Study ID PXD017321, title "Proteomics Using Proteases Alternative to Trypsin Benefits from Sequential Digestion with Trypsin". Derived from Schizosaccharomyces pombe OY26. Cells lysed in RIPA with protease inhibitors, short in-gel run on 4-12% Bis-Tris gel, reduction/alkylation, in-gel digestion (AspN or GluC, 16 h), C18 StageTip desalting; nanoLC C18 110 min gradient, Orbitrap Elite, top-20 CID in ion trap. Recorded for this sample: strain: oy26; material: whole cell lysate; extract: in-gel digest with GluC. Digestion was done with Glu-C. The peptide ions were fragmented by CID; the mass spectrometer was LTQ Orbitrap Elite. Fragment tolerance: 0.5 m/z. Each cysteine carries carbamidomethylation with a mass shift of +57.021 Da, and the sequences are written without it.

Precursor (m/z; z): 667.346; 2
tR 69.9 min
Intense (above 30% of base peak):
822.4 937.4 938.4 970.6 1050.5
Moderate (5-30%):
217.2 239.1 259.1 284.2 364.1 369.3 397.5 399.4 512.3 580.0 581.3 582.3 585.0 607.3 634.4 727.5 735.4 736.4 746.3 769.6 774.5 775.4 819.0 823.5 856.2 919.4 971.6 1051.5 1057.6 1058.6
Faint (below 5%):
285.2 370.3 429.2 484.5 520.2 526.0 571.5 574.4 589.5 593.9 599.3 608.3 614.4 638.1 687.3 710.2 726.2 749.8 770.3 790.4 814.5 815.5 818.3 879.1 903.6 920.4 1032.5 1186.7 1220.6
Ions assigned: 364.1 [y3 +SEE] | 520.2 [y5 +GV] | 607.3 [y6 +S] | 735.4 [y7 +K] | 822.4 [y8 +S] | 937.4 [y9 +D] | 1050.5 [y10 +I] | 1220.6 [y12 +GI] | 284.2 [b3 +LGI] | 397.5 [b4 +I] | 512.3 [b5 +D] | 599.3 [b6 +S] | 727.5 [b7 +K] | 814.5 [b8 +S] | 970.6 [b10 +GV] | 1057.6 [b11 +S] | 1186.7 [b12 +E] | 259.1 [y2-H2O] | 919.4 [y9-H2O] | 1032.5 [y10-H2O] | 581.3 [b6-H2O] | 369.3 [a4] | 608.3 [y6 isotope] | 736.4 [y7 isotope] | 823.5 [y8 isotope] | 938.4 [y9 isotope] | 971.6 [b10 isotope] | 1051.5 [y10 isotope] | 1058.6 [b11 isotope]
Assignment: LGIIDSKSGVSEE
Posterior probability: 99%
Molecular formula: C56H96N14O23 | Intensity explained: 74% | Bonds covered: 10 of 12 | Protein: Translation initiation factor eIF2B subunit alpha (gcn3, Q9USP0) | Species: Schizosaccharomyces pombe | Termini: one end was not made by the enzyme | Order not shown by the fragments: G2-I3, G9-V10